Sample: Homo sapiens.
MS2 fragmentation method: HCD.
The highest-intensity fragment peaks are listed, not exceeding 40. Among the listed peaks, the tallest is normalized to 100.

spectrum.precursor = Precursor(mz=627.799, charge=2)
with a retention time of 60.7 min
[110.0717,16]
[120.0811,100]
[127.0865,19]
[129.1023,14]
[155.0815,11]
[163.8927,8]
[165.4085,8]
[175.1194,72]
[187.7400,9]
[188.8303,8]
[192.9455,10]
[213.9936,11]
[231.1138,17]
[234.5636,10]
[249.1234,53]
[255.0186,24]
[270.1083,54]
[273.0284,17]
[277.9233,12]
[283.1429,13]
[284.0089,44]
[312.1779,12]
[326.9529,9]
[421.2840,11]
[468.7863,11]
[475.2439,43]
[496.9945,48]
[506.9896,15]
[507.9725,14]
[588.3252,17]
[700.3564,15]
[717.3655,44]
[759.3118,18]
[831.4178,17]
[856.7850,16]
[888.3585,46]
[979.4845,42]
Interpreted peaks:
  110.0717 immonium H
  120.0811 immonium F
  175.1194 y1
  249.1234 a2
  312.1779 y2
  475.2439 y3
  588.3252 y4
  717.3655 y5
  831.4178 y6
Peptide call: EFFNELYHR
Probability: 99%
Formula: C59H79N15O16; Theoretical neutral mass: 1253.5829 Da; Measured neutral mass: 1253.583 Da